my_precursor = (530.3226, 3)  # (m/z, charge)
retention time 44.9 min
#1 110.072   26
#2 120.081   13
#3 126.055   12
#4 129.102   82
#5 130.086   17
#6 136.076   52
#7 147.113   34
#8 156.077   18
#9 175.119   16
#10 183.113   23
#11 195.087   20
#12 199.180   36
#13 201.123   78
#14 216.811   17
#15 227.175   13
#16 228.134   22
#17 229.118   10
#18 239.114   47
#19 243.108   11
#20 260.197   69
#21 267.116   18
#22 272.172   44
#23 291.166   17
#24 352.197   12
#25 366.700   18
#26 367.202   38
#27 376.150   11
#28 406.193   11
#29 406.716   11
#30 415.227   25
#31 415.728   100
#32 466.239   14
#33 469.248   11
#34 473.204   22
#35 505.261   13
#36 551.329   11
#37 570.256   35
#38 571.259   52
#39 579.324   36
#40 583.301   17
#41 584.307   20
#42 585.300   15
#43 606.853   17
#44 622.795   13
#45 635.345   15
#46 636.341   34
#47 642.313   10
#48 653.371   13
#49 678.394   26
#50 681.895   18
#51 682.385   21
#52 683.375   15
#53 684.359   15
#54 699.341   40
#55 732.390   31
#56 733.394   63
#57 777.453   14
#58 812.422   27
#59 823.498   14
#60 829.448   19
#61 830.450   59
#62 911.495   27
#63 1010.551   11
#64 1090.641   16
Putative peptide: ILGSKPLNIALGQKH, fairly confident
Mods: none | Calculated mass: 1587.9461 Da | Bond coverage: 6 of 14 | Order not fixed by the main ion series: G3-K5, P6-N8, A10-L11, G12-K14
Fragment assignments:
#1 110.072   26 immonium H
#2 120.081   13 ?
#3 126.055   12 ?
#4 129.102   82 ?
#5 130.086   17 ?
#6 136.076   52 ?
#7 147.113   34 ?
#8 156.077   18 y1
#9 175.119   16 ?
#10 183.113   23 ?
#11 195.087   20 ?
#12 199.180   36 a2
#13 201.123   78 ?
#14 216.811   17 ?
#15 227.175   13 b2
#16 228.134   22 ?
#17 229.118   10 ?
#18 239.114   47 ?
#19 243.108   11 ?
#20 260.197   69 ?
#21 267.116   18 ?
#22 272.172   44 ?
#23 291.166   17 ?
#24 352.197   12 ?
#25 366.700   18 ?
#26 367.202   38 ?
#27 376.150   11 ?
#28 406.193   11 ?
#29 406.716   11 ?
#30 415.227   25 ?
#31 415.728   100 ?
#32 466.239   14 ?
#33 469.248   11 y4
#34 473.204   22 ?
#35 505.261   13 ?
#36 551.329   11 ?
#37 570.256   35 ?
#38 571.259   52 ?
#39 579.324   36 ?
#40 583.301   17 ?
#41 584.307   20 ?
#42 585.300   15 ?
#43 606.853   17 ?
#44 622.795   13 ?
#45 635.345   15 ?
#46 636.341   34 y6-NH3
#47 642.313   10 ?
#48 653.371   13 y6
#49 678.394   26 ?
#50 681.895   18 y13++
#51 682.385   21 ?
#52 683.375   15 ?
#53 684.359   15 ?
#54 699.341   40 ?
#55 732.390   31 ?
#56 733.394   63 ?
#57 777.453   14 ?
#58 812.422   27 ?
#59 823.498   14 b8
#60 829.448   19 ?
#61 830.450   59 ?
#62 911.495   27 ?
#63 1010.551   11 ?
#64 1090.641   16 y10

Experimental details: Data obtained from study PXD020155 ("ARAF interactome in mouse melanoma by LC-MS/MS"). Sample: Mus musculus. Sample conditions: strain: NRAS-mutated mouse melanoma cells; material: cultured melanoma cells; medium: HAM F-12 with 10% fetal bovine serum; extract: anti-ARAF immunoprecipitation, on-bead tryptic digest. Digestion protease: trypsin. Fragmentation: HCD; instrument: Q Exactive HF-X.